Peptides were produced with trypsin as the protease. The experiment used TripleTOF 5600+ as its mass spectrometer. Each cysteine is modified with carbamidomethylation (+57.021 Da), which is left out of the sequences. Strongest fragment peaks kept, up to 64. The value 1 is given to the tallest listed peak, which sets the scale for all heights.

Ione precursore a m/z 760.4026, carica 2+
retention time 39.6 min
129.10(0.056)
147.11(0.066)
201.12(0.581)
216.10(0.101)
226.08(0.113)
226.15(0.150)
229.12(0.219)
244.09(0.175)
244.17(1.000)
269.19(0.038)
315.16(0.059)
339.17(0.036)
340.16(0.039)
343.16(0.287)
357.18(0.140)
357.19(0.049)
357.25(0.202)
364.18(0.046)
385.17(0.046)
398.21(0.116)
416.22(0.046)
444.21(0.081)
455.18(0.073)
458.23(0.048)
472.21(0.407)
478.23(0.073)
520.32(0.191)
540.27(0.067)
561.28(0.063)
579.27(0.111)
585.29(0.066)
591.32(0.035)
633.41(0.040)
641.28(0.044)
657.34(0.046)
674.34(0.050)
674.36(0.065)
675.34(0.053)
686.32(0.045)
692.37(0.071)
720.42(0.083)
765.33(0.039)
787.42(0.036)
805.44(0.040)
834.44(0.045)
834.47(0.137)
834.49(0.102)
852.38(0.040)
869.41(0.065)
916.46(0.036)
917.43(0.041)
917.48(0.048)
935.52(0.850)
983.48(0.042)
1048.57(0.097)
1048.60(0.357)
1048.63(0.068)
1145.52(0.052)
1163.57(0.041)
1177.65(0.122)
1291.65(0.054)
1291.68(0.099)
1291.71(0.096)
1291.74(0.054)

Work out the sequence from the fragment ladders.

From precursor m/z 760.4026 and charge 2+, the neutral mass comes to 1518.791 Da.

y series, read from the C-terminus, beginning at water plus a proton (19.018):
y1 147.11: +128.09 = K
y2 244.17: +97.06 = P
y3 357.25: +113.08 = L/I
y4 520.32: +163.07 = Y
y5 633.41: +113.09 = L/I
y6 720.42: +87.01 = S
y7 834.47: +114.05 = N
y8 935.52: +101.05 = T
y9 1048.60: +113.08 = L/I
y10 1177.65: +129.05 = E
y11 1291.68: +114.03 = N
Remaining mass between the last y ion and MH+: 228.12 = maybe D + L/I, or E + V; order not shown

b ladder as read from the N-terminus, with a proton (1.007) as the base:
b2 229.12: +228.11 = maybe D + L/I, or E + V, or M + P; order not shown
b3 343.16: +114.04 = N
b4 472.21: +129.05 = E
b5 585.29: +113.08 = L/I
b? 1163.57: +578.28 = an unassigned stretch
Difference between MH+ less water and the last b ion: 338.22 = an unassigned stretch

Together the steps give <228.11>NELTNSLYLPK, with each open stretch written as its mass. Mass does not tell L from I, so L stands for either.

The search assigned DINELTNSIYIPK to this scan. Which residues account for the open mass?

DI accounts for the 228.11 gap (calc. 228.111).
Whole peptide: calculated 1518.793 Da, measured 1518.791.

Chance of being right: 0.99
Ion assignments:
129.10,y(1)-H2O
147.11,y(1)
201.12,a(2)
226.08,internal NE-H2O
226.15,y(2)-H2O
229.12,b(2)
244.09,internal NE
244.17,y(2)
315.16,a(3)
343.16,b(3)
357.18,internal INE
357.25,y(3)
416.22,internal LTNS
444.21,a(4)
455.18,b(4)-NH3
458.23,internal NELT
472.21,b(4)
478.23,internal NSIY
520.32,y(4)
585.29,b(5)
633.41,y(5)
720.42,y(6)
834.47,y(7)
869.41,b(8)-H2O
935.52,y(8)
983.48,b(9)-NH3
1048.60,y(9)
1163.57,b(10)
1177.65,y(10)
1291.68,y(11)